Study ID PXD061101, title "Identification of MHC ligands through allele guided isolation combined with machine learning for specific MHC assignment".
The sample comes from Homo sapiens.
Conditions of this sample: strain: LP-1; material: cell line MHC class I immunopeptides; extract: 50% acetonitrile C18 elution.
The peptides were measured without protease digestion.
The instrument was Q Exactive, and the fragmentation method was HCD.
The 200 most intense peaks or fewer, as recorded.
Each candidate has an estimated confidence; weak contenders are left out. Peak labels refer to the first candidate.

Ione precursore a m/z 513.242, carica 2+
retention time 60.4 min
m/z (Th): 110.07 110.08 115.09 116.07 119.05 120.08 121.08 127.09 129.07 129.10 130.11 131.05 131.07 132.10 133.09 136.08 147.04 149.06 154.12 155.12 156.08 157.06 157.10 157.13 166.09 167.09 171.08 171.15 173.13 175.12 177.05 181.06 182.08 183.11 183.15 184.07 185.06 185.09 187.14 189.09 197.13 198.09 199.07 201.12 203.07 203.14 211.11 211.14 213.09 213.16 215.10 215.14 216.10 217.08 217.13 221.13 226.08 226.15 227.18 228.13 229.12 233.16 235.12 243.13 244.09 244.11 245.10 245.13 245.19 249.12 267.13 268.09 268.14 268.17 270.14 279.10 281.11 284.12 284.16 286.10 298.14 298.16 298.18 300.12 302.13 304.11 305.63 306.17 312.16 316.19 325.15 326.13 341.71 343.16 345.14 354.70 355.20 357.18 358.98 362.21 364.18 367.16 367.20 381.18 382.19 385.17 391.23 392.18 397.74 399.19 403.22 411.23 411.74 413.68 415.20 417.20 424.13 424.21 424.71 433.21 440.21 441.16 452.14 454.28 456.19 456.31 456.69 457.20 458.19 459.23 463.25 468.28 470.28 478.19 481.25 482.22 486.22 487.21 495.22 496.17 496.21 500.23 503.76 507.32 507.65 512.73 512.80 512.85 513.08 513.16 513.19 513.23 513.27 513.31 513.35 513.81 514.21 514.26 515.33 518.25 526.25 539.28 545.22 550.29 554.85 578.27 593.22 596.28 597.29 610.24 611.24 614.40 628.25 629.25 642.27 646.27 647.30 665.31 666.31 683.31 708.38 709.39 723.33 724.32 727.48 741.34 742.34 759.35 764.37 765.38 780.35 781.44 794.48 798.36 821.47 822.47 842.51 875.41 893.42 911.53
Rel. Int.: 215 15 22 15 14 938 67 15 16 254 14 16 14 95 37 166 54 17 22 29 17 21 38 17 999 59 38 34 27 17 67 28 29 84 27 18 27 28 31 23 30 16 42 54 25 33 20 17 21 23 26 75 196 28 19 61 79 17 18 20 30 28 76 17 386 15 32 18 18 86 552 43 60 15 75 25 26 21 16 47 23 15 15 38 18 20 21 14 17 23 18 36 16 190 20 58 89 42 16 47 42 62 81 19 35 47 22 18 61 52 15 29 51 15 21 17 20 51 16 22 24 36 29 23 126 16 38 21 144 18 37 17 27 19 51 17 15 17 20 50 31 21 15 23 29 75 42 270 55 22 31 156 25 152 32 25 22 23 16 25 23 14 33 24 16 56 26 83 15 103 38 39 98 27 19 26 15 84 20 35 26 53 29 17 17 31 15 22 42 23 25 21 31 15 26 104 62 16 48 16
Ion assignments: y1 at 166.09, Imm-F at 120.08, y2 at 267.13, b2 at 244.09, a2 at 216.10, b3 at 343.16, b4 at 458.19, b6-H2O at 628.25, y2-H2O at 249.12, y6-H2O at 665.31, b2-H2O at 226.08, internal TL at 215.14, Imm-F 13C at 121.08, y2 13C at 268.14, y1 13C at 167.09, internal EV-CO at 201.12, internal DST-H2O at 286.10, y3-H2O at 362.21, y7-H2O at 764.37, internal ST-H2O at 171.08, y4-H2O at 463.25, b3-NH3 at 326.13, b4-NH3 at 441.16, b5 at 545.22, b2 13C at 245.10, internal TL-CO at 187.14, b7-H2O at 741.34, internal EV at 229.12, internal TL-H2O at 197.13, b6-H2O 13C at 629.25, internal DS-H2O at 185.06, internal VD at 215.10, b6 at 646.27, internal DS at 203.07, y5-H2O at 550.29, internal ST at 189.09, internal TLT at 316.19, y7-H2O 13C at 765.38, b7 at 759.35, internal VDS-H2O at 284.12, internal EV-H2O at 211.11, internal DST at 304.11, y6-H2O 13C at 666.31, b3-H2O at 325.15, internal VDS at 302.13, internal DSTL at 417.20, internal TLT-H2O at 298.18, b7-H2O 13C at 742.34, internal STLT at 403.22
ID: NEVDSTLTF
Reliability: 99%
Competing matches: none found
Mods: none | Chemical formula: C44H68N10O18 | Matched intensity: 46% | Cleavages seen: 7 of 8 | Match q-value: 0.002 | Precursor neutral mass: 1024.469 Da